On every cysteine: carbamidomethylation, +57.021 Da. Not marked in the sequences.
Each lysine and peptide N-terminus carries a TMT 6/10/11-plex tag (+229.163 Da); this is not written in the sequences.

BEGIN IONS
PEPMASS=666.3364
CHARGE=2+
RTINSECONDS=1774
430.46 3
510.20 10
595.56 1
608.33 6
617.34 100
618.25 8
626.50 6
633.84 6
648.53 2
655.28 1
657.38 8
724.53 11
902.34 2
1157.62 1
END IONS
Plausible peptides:
- SLPQS[+79.9663]PTHR: confident
Calculated mass: 1330.6598 Da; Mass error: -1.1 ppm; Bonds covered: 4 of 8; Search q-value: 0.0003; Precursor neutral mass: 1330.658 Da
Peak labels:
y4	510.20
b2	430.46
b4	655.28
b8	1157.62
b5-H3PO4	724.53
prec-H3PO4²⁺	617.34
prec-H2O²⁺	657.38

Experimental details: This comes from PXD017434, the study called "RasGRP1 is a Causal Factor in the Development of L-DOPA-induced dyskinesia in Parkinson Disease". Source organism: Mus musculus. Experimental condition: material: striatum; treatment: L-DOPA; extract: phosphopeptide enrichment (Fe-NTA). Cleaved with trypsin. How were the spectra acquired? On Orbitrap Fusion, using CID. Fragment tolerance: 0.5 m/z.